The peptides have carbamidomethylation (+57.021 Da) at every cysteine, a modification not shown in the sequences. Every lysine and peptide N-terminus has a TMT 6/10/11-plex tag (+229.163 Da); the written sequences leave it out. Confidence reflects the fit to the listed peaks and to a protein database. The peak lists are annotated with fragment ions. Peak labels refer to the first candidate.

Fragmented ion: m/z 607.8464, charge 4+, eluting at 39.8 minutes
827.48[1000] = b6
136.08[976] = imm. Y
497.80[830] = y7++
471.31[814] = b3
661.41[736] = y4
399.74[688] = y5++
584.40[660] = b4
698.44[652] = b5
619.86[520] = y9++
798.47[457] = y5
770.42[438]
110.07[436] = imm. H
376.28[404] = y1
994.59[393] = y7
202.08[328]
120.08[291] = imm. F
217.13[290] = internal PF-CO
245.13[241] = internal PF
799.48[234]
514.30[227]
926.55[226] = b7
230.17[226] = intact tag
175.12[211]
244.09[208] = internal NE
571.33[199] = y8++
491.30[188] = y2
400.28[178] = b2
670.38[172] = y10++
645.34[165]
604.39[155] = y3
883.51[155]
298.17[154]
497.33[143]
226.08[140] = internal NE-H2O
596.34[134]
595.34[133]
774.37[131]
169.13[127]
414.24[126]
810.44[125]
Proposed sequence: GIAINEVYTPFPVHGLDK
Assignment confidence: high
Chemical formula: C108[13C]8H180N24[15N]2O30; Calculated monoisotopic mass: 2427.3568 Da; Precursor error: -0.1 ppm; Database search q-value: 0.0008; From protein: DUF3341 domain-containing protein (EG352_15720, A0A1Z3W6S6); Protein positions: 28-45; Neutral mass: 2427.356 Da; Stretches of unproven order: G1-I2, P12-V13

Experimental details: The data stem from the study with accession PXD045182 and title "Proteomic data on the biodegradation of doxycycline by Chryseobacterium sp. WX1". Origin (species): Chryseobacterium sp. P567. Experimental condition: strain: WX1; material: cells; time: 24 h; medium: doxycycline degradation medium. Cleaved with trypsin. MS instrument: Orbitrap Exploris 480 | fragmentation: HCD.